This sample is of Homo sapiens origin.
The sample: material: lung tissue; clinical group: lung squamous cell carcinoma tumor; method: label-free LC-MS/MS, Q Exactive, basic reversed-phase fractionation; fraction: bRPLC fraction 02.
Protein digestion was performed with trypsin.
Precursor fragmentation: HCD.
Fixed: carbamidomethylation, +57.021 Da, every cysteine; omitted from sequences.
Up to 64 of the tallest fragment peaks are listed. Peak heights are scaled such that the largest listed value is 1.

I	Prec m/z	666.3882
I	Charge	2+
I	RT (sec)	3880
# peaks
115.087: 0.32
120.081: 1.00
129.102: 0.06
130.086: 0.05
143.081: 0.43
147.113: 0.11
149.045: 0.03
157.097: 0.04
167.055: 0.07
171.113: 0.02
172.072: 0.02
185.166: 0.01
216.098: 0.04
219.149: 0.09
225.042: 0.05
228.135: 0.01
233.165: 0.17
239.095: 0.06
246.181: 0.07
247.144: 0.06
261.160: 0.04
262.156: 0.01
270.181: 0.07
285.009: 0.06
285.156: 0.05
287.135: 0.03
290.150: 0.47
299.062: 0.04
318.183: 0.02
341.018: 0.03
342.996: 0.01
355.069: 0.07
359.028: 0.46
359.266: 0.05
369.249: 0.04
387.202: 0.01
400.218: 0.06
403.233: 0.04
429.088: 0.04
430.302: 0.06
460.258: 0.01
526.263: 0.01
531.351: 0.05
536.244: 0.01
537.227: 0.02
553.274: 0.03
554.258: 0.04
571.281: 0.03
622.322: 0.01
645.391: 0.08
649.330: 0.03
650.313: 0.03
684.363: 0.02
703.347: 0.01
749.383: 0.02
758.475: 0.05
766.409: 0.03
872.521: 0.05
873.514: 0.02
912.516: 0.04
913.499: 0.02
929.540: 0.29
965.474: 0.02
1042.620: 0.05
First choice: [Carbamyl]-VFIGNLNTALVK (very likely)
PTMs: carbamylation on the N-terminus | Theoretical neutral mass: 1330.7609 Da | Residues whose order the peaks leave open: none
Fragment annotation:
147.113  y1
246.181  y2
359.266  y3
430.302  y4
531.351  y5
645.391  y6
758.475  y7
872.521  y8
929.540  y9
1042.620  y10
143.081  b1
290.150  b2
403.233  b3
460.258  b4
129.102  y1-H2O
130.086  y1-NH3
912.516  y9-NH3
115.087  a1
262.156  a2
171.113  internal IG
172.072  internal GN
216.098  internal NT
228.135  internal NL
233.165  internal FI-CO
261.160  internal FI
285.156  internal IGN
287.135  internal NTA
318.183  internal FIG
400.218  internal LNTA
120.081  immonium F